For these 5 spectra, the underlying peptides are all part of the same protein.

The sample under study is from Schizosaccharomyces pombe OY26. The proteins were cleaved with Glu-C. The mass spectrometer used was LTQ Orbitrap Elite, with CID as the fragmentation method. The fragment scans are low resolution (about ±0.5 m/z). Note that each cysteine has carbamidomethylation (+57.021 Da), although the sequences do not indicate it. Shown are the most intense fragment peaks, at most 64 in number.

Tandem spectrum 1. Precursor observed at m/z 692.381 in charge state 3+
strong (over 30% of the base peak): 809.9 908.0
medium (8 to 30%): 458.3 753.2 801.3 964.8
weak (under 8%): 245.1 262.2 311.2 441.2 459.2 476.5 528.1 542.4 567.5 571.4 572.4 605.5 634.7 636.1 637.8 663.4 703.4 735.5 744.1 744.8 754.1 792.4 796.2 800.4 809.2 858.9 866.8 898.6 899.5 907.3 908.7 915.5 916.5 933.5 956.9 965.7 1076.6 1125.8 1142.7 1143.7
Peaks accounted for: 262.2 (y2 +NE); 458.3 (y4 +PV); 571.4 (y5 +L); 753.2 (b13 2+); 809.9 (b14 2+ +L); 908.0 (b16 2+ +PV); 964.8 (b17 2+ +N); 800.4 (b14-H2O 2+); 459.2 (y4 13C)
Putative peptide: QRVGTPLYNIKAYLPVNE (0.99)

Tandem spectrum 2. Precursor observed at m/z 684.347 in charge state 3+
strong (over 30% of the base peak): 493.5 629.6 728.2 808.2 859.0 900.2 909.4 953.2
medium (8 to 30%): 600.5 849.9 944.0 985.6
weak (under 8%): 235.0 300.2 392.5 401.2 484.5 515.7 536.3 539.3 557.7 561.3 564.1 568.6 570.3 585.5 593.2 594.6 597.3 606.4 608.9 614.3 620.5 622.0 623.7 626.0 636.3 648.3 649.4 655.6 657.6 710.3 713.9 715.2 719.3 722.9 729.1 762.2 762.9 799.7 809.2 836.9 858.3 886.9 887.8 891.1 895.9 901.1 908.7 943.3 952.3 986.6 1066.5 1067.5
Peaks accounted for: 235.0 (y2 +SE); 597.3 (y5 +CTT); 710.3 (y6 +L); 1066.5 (y9 +PCV); 985.6 (b9); 493.5 (b9 2+); 728.2 (b13 2+); 808.2 (b14 2+ +C); 909.4 (b16 2+ +TT); 600.5 (b16-H2O 3+); 986.6 (b9 13C); 1067.5 (y9 13C)
Putative peptide: GLKRLSKSDPCVLCTTSE (0.99)

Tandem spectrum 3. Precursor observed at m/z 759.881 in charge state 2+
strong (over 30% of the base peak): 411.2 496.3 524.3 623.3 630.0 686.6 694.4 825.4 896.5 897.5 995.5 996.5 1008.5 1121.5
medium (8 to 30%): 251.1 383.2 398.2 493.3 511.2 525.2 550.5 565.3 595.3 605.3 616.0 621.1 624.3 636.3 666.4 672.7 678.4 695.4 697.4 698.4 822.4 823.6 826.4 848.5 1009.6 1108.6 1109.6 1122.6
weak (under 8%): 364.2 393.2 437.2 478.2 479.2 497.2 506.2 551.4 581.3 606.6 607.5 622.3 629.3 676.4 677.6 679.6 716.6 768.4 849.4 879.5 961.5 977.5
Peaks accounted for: 398.2 (y3 +HLE); 511.2 (y4 +L); 697.4 (y6 +GE); 768.4 (y7 +A); 825.4 (y8 +G); 896.5 (y9 +A); 995.5 (y10 +V); 1108.6 (y11 +I); 716.6 (y14 2+ +GEH); 411.2 (b4); 524.3 (b5 +I); 623.3 (b6 +V); 694.4 (b7 +A); 822.4 (b9 +GA); 879.5 (b10 +G); 1008.5 (b11 +E); 1121.5 (b12 +L); 630.0 (b13 2+ +H); 686.6 (b14 2+ +L); 493.3 (y4-H2O); 977.5 (y10-H2O); 393.2 (b4-H2O); 506.2 (b5-H2O); 605.3 (b6-H2O); 676.4 (b7-H2O); 383.2 (a4); 496.3 (a5); 595.3 (a6); 525.2 (b5 13C); 624.3 (b6 13C); 695.4 (b7 13C); 698.4 (y6 13C); 826.4 (y8 13C); 897.5 (y9 13C); 996.5 (y10 13C); 1009.6 (b11 13C); 1109.6 (y11 13C); 1122.6 (b12 13C)
Putative peptide: SGEHIVAGAGELHLE (0.99)

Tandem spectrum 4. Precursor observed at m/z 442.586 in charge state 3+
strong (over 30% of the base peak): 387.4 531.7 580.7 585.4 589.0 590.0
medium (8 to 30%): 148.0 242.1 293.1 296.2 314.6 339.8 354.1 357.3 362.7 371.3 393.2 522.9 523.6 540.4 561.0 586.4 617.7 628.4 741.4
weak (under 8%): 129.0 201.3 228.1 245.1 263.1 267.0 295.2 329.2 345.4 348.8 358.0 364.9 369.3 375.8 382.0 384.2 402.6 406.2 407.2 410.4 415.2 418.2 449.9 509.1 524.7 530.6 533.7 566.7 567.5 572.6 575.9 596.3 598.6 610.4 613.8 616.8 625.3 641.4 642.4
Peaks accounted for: 148.0 (y1 +E); 585.4 (y5); 293.1 (y5 2+); 228.1 (b2 +VK); 628.4 (b6); 314.6 (b6 2+); 741.4 (b7 +L); 540.4 (b10 2+ +PKL); 590.0 (b11 2+ +V); 371.3 (b7 2+ or a4); 586.4 (y5 13C)
Putative peptide: VKNGNDLPKLVE (0.99)

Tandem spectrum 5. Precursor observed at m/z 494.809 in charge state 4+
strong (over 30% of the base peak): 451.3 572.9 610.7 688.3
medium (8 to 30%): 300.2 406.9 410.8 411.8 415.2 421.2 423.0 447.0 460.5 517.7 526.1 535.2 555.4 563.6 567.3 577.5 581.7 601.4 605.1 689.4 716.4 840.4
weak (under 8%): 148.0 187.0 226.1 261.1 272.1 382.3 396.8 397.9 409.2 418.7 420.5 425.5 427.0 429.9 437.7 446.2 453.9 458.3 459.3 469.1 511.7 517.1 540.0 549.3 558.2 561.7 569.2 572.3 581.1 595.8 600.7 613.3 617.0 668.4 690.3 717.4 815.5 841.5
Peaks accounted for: 148.0 (y1 +E); 261.1 (y2 +L); 601.4 (y5 +RAL); 716.4 (y6 +D); 815.5 (y7 +V); 410.8 (b7 2+); 460.5 (b8 2+ +V); 581.7 (b10 2+ +NK); 421.2 (b11 3+ +V); 688.3 (b12 2+ +D); 535.2 (b14 3+ +RA); 610.7 (b16 3+ +LL); 451.3 (b8-H2O 2+); 517.7 (b9 2+ or y14 3+); 717.4 (y6 13C)
Putative peptide: RIRPVVVVNKVDRALLE (0.99)

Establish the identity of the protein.
Elongation factor 2 (eft201, O14460).

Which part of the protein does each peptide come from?
RIRPVVVVNKVDRALLE (150-166), VKNGNDLPKLVE (495-506), GLKRLSKSDPCVLCTTSE (507-524), SGEHIVAGAGELHLE (525-539), QRVGTPLYNIKAYLPVNE (759-776).

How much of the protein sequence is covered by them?
Covered: 80 of 842 residues = 10%.